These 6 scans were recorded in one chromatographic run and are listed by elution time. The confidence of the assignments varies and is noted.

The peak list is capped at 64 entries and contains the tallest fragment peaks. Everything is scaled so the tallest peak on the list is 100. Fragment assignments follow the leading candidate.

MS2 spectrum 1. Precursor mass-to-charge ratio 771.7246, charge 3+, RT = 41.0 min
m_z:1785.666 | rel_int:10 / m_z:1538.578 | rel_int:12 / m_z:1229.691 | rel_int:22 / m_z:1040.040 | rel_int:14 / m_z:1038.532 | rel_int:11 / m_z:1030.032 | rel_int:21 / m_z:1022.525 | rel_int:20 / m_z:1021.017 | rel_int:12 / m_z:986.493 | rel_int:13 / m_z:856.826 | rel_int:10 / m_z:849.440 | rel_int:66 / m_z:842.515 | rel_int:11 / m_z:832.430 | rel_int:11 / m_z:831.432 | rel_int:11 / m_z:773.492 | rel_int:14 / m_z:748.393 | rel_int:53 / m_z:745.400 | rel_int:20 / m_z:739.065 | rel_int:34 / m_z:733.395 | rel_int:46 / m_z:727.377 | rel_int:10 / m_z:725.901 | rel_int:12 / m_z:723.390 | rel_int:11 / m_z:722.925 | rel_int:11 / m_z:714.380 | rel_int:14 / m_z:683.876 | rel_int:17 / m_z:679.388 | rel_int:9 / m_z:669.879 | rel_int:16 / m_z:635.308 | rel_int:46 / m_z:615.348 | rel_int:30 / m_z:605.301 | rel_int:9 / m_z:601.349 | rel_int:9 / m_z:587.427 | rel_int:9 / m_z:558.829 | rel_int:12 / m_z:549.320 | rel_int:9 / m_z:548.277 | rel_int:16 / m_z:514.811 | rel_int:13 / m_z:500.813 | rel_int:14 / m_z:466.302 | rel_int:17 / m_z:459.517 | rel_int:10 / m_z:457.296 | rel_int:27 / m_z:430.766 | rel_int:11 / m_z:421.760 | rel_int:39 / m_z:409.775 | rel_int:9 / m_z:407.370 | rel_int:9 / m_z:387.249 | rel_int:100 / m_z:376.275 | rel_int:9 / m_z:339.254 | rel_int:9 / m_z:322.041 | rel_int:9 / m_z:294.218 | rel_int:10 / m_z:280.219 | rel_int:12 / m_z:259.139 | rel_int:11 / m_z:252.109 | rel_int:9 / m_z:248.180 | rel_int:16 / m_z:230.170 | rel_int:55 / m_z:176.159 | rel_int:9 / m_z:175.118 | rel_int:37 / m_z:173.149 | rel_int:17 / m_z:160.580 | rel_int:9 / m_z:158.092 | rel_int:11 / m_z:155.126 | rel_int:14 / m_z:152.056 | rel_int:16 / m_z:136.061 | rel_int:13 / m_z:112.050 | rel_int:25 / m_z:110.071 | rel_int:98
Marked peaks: {"387.25": "b3++", "110.07": "Imm-H", "849.44": "y8+", "230.17": "whole tag", "748.39": "y7+", "635.31": "y6+", "421.76": "b4-H3PO4++", "175.12": "y1+", "739.07": "prec-H3PO4+++", "615.35": "b8-H3PO4++", "1229.69": "b8-H3PO4+", "1022.53": "b5-NH3+", "683.88": "b9-H3PO4++", "548.28": "y5+", "773.49": "b3+", "514.81": "b6-H3PO4++", "986.49": "y9+", "832.43": "y8-H2O+ iso1", "831.43": "y8-H2O+", "842.52": "b4-H3PO4+", "158.09": "y1-NH3+", "259.14": "y2-NH3+", "294.22": "b1++", "252.11": "internal-NH", "587.43": "b1+"}
Likeliest peptide: (tmt)-K(tmt)ADS(ph)VSSNHTLSSNATR, fair, 80%; else (tmt)-K(tmt)ADSVS(ph)SNHTLSSNATR, speculative, 15%
Protein match: Neurotensin receptor type 1 (NTSR1, P30989)
Protein positions: 398-414

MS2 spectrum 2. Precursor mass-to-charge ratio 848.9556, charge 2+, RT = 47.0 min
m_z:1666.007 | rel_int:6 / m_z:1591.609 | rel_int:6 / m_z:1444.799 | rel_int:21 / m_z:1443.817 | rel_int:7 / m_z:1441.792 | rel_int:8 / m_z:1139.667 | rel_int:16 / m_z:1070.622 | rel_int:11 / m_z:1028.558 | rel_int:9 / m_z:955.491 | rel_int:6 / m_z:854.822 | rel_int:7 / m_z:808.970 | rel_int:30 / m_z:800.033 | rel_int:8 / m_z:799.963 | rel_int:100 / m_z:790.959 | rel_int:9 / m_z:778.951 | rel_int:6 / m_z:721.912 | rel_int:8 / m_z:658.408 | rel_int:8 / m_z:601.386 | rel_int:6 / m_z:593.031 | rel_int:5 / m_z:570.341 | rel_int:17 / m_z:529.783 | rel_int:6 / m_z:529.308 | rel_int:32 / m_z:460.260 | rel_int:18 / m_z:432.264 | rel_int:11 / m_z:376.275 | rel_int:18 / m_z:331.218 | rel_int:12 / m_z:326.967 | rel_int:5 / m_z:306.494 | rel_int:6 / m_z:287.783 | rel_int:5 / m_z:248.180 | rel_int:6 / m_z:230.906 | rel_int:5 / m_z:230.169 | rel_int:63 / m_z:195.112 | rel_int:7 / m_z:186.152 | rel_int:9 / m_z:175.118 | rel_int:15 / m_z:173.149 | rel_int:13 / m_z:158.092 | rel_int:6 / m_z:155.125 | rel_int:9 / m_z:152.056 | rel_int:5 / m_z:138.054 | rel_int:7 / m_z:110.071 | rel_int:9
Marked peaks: {"799.96": "prec-H3PO4++", "230.17": "whole tag", "529.31": "y5+", "460.26": "b2+", "570.34": "y9-H3PO4++", "1139.67": "y9-H3PO4+", "175.12": "y1+", "331.22": "b1+", "1070.62": "b6-H3PO4+", "158.09": "y1-NH3+"}
Likeliest peptide: (tmt)-TEPSK(tmt)S(ph)PGSLR, fair, 80%; else (tmt)-TEPS(ph)K(tmt)SPGSLR, speculative, 20%
Protein match: Transcription factor 20 (TCF20, Q9UGU0)
Protein positions: 696-706

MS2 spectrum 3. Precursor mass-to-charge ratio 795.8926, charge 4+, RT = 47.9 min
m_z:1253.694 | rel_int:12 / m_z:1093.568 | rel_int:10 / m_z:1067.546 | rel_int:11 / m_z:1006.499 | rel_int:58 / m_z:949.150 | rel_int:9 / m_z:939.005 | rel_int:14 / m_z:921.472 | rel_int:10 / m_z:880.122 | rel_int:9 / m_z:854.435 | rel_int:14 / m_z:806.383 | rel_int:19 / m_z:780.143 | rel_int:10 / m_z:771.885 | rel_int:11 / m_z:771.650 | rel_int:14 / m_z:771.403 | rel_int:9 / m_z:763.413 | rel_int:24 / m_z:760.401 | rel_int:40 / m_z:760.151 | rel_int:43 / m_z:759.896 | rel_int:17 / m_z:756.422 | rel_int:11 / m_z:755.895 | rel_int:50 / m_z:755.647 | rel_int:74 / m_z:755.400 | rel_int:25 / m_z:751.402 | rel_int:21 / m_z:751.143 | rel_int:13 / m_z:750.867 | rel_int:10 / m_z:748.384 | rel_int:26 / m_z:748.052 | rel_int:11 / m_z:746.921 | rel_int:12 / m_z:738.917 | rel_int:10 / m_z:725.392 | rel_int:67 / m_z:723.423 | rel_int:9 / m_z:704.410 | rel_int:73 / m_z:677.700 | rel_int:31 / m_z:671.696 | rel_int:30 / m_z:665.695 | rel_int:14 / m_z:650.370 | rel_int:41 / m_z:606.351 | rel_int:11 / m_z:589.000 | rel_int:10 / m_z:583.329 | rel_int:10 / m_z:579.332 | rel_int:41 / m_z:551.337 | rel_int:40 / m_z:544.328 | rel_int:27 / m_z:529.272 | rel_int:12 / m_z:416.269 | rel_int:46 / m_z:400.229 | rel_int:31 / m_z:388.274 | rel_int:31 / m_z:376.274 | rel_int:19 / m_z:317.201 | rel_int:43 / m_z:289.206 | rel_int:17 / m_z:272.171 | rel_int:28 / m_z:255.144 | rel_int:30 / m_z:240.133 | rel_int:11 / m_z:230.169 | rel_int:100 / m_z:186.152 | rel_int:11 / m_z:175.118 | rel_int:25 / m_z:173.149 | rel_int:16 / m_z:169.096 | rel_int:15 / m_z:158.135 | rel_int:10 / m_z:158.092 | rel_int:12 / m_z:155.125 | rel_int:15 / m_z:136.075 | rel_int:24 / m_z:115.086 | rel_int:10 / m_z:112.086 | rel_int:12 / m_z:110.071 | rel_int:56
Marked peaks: {"230.17": "whole tag", "704.41": "y10++", "725.39": "y6+", "1006.50": "b8-CH4SO+", "110.07": "Imm-H", "416.27": "b2+", "317.20": "b1+", "579.33": "b3+", "650.37": "b4+", "551.34": "a3+", "400.23": "y3+", "388.27": "a2+", "255.14": "y2-NH3+", "272.17": "y2+", "175.12": "y1+", "136.08": "Imm-Y", "289.21": "a1+", "854.44": "y7+", "771.65": "prec-H3PO4++++ iso1", "158.09": "y1-NH3+", "529.27": "y4+", "112.09": "Imm-R-NH3", "606.35": "y8++", "738.92": "y11-H3PO4++", "771.40": "prec-H3PO4++++"}
Likeliest peptide: (tmt)-SVYATM(ox)GDHENRS(ph)PVK(tmt)EPVEQPR, good, 95%
Chemical formula: C127[13C]8H217N36[15N]2O46PS
Theoretical neutral mass: 3179.5477 Da
Share of listed intensity explained: 54%
Protein match: Msx2-interacting protein (SPEN, Q96T58)
Protein positions: 1906-1928

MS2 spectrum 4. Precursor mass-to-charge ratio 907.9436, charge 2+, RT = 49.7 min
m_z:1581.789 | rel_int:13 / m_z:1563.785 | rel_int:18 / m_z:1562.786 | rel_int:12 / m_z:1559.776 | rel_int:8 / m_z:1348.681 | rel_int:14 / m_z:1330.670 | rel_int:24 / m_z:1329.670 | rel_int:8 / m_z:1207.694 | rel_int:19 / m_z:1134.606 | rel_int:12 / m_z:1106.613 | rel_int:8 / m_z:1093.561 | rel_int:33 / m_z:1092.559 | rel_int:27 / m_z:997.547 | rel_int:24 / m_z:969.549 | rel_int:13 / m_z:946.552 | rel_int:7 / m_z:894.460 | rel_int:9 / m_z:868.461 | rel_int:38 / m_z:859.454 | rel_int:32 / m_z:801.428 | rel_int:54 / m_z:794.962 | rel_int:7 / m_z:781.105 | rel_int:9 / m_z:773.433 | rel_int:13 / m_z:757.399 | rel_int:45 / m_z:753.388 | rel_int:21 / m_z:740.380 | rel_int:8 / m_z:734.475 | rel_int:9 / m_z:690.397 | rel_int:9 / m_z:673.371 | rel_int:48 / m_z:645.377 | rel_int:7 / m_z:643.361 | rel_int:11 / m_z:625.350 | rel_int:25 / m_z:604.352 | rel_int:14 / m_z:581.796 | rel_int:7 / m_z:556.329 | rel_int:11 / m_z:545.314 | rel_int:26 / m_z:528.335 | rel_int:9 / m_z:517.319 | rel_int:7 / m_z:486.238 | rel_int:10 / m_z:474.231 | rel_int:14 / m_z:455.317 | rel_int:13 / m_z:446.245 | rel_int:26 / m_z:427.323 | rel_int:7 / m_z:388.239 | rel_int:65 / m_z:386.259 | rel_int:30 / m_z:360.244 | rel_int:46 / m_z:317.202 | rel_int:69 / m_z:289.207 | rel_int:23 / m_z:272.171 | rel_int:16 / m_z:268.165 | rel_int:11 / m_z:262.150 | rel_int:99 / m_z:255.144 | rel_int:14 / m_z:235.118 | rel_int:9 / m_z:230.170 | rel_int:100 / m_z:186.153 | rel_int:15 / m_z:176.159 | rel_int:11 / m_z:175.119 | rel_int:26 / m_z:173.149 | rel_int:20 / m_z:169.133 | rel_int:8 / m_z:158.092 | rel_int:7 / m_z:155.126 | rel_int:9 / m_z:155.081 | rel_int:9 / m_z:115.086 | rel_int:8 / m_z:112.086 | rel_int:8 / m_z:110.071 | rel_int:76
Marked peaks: {"230.17": "whole tag", "110.07": "Imm-H", "317.20": "b1+", "388.24": "b2+", "360.24": "a2+", "757.40": "y7+", "1093.56": "y10+ iso1", "1092.56": "y10+", "175.12": "y1+", "625.35": "b5-H3PO4+", "289.21": "a1+", "272.17": "y2+", "255.14": "y2-NH3+", "268.17": "internal-PGL", "556.33": "b4+", "486.24": "internal-PGLMS", "528.34": "a4+", "894.46": "y8+", "740.38": "y7-NH3+", "112.09": "Imm-R-NH3", "1329.67": "y13-H3PO4+", "158.09": "y1-NH3+"}
Likeliest peptide: (tmt)-SAPAS(ph)PTHPGLMSPR, fair, 80%; else (tmt)-SAPASPT(ph)HPGLMSPR, speculative, 15%
Protein match: Forkhead box protein K1 (FOXK1, P85037)
Protein positions: 416-430

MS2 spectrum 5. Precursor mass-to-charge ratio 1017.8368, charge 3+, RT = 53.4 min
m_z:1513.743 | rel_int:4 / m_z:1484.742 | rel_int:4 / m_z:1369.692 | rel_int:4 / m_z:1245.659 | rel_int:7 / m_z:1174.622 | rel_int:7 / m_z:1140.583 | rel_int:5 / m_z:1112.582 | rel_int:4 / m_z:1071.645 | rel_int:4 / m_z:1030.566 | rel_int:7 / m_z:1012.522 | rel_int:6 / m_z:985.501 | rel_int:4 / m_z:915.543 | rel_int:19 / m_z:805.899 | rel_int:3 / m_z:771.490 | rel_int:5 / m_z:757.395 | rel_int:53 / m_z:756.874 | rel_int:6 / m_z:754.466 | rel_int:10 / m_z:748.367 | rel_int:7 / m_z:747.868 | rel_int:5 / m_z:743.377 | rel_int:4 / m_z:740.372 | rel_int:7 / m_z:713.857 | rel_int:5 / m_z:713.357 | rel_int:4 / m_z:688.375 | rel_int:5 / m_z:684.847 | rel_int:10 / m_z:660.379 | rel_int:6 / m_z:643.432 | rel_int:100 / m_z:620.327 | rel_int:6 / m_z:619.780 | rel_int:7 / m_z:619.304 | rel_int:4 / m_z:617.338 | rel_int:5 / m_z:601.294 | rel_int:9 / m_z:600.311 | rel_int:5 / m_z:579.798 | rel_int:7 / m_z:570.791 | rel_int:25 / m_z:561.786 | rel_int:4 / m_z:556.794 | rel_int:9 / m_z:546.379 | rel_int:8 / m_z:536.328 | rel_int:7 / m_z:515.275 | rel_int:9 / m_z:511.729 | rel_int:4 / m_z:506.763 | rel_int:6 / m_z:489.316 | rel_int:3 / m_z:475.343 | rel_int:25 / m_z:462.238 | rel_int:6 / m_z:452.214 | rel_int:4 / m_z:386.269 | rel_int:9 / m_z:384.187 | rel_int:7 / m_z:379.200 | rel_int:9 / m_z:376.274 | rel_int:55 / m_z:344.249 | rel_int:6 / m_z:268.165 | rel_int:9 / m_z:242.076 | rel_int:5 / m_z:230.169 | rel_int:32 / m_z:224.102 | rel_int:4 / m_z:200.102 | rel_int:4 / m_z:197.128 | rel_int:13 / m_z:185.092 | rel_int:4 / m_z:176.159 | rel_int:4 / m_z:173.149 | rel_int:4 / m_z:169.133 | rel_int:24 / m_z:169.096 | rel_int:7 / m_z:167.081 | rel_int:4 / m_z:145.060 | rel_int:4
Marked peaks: {"643.43": "y4+", "376.27": "y1+", "757.40": "b5-H3PO4+", "230.17": "whole tag", "475.34": "y2+", "570.79": "b9-H3PO4++", "169.13": "internal-PV-CO", "915.54": "y7+", "197.13": "internal-PV", "754.47": "y5-NH3+", "684.85": "b11-H3PO4++", "268.17": "internal-PVA", "386.27": "b1+", "379.20": "b5-H3PO4++", "546.38": "y3+", "1245.66": "y11+", "384.19": "internal-PSAQ", "619.78": "b9++", "169.10": "internal-PA", "1030.57": "y8+", "1174.62": "y10+", "756.87": "b13-H3PO4++", "660.38": "a4+", "506.76": "b8-H3PO4++", "620.33": "b10-H3PO4++", "1012.52": "b8-H3PO4+", "617.34": "b3+", "713.86": "b12-H3PO4++ iso1", "771.49": "y5+", "1140.58": "b9-H3PO4+", "600.31": "b3-NH3+", "688.38": "b4+", "167.08": "internal-PS-H2O", "185.09": "internal-PS", "713.36": "b12-H3PO4++", "145.06": "internal-GS", "200.10": "internal-AQ"}
Likeliest peptide: (tmt)-RAC(cam)AS(ph)PSAQVEGSPVAGSDGSQPAVK(tmt), firm, 98%
Chemical formula: C118[13C]8H210N35[15N]2O46PS
Theoretical neutral mass: 3050.4898 Da
Share of listed intensity explained: 79%
Protein match: Leucine-rich repeat and WD repeat-containing protein 1 (LRWD1, Q9UFC0)
Protein positions: 247-272

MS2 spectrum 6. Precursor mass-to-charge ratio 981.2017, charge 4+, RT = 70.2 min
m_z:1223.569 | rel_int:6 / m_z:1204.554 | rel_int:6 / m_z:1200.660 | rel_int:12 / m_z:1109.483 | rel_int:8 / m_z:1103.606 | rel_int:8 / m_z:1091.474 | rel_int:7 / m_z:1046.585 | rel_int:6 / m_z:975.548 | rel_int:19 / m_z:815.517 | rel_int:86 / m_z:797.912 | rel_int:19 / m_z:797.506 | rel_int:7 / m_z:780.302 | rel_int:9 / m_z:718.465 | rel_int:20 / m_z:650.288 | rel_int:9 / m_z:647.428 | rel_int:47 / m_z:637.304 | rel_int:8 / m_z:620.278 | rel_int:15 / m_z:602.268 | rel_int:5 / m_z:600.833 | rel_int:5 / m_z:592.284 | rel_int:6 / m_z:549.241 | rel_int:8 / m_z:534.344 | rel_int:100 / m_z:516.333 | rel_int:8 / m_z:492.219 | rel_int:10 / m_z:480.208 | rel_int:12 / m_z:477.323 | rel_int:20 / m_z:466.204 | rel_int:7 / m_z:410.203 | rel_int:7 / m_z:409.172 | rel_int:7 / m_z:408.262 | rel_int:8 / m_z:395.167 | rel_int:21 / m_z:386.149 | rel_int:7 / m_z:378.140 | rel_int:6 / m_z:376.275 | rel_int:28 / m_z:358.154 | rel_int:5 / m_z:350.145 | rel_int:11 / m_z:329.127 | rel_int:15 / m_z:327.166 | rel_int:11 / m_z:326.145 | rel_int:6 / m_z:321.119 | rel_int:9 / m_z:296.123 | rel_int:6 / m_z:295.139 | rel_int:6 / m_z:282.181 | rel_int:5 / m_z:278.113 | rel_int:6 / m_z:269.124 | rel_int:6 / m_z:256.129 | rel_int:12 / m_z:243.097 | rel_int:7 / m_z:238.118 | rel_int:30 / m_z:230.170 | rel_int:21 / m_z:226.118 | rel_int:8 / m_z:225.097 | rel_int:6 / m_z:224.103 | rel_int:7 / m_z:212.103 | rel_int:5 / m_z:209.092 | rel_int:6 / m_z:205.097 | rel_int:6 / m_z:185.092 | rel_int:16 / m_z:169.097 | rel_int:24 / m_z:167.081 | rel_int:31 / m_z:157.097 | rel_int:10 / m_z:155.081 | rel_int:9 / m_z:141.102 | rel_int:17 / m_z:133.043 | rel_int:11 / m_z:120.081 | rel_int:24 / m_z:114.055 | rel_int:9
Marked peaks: {"534.34": "y3+", "815.52": "y6+", "647.43": "y4+", "167.08": "internal-PS-H2O", "238.12": "internal-PSA-H2O", "376.28": "y1+", "169.10": "internal-AP", "120.08": "Imm-F", "230.17": "whole tag", "718.47": "y5+", "477.32": "y2+", "975.55": "y7+", "797.91": "y16-H3PO4++", "141.10": "internal-AP-CO", "185.09": "internal-PS", "329.13": "internal-AC(cam)P", "256.13": "internal-PSA", "480.21": "b5-H2O+", "1200.66": "y10+", "133.04": "Imm-C(cam)", "327.17": "internal-PSAA", "157.10": "internal-PS-CO", "114.06": "b1+", "155.08": "internal-PG", "1109.48": "b11+", "516.33": "y3-H2O+", "408.26": "y6++", "226.12": "internal-APG", "1103.61": "y9+", "243.10": "b2+", "386.15": "internal-PGAC(cam)", "797.51": "y6-H2O+", "409.17": "b4-H2O+", "410.20": "internal-PSAPG", "1091.47": "b11-H2O+", "225.10": "internal-SH", "205.10": "internal-FG", "326.15": "internal-PGGGG", "269.12": "internal-PGGG", "1204.55": "b12-H2O+", "1046.59": "y8+", "282.18": "internal-PAL", "212.10": "internal-PGG", "600.83": "y10++"}
Likeliest peptide: (ac)-AEPSAATQSHSISSSSFGAEPSAPGGGGS(ph)PGAC(cam)PALGTK(tmt), fair, 65%

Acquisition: Material from Homo sapiens was analysed. Peptides were produced with trypsin as the protease. Acquisition instrument: Q Exactive.